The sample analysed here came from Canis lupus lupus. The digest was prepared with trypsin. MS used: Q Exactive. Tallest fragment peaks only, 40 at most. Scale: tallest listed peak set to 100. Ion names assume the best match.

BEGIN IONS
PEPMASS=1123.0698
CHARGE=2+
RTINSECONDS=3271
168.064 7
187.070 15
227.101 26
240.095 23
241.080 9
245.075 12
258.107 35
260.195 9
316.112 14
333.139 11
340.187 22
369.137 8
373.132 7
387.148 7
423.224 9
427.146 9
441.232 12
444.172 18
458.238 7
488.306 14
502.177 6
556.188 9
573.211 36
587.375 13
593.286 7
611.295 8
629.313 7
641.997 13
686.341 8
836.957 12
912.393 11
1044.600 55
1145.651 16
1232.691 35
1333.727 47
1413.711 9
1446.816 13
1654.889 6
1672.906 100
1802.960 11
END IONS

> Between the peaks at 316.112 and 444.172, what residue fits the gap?
The gap equals 128.060 and corresponds to glutamine (Q), which has a residue mass of 128.059.

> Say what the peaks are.
260.195: y2 +IK | 488.306: y4 +EV | 587.375: y5 +V | 1044.600: y9 | 1145.651: y10 +T | 1232.691: y11 +S | 1333.727: y12 +T | 1446.816: y13 +L | 1672.906: y15 +PE | 836.957: y15(2+) | 187.070: b2 +AD | 316.112: b3 +E | 444.172: b4 +Q | 573.211: b5 +E | 912.393: b8 +PEL | 1654.889: y15-18 | 427.146: b4-17 | 556.188: b5-17 | 227.101: int(EP) | 240.095: int(EQ-18) | 245.075: int(DE) | 258.107: int(EQ) | 340.187: int(PEL) | 369.137: int(EQE-18) | 373.132: int(DEQ) | 387.148: int(EQE) | 441.232: int(PELT) | 458.238: int(PNFV) | 502.177: int(DEQE) | 629.313: int(PELTST)

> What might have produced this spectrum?
ADEQEPELTSTPNFVVEVIK, 99%

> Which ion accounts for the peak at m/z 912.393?
m/z 912.393, ion b8, the first 8 residues (ADEQEPEL), charge 1+.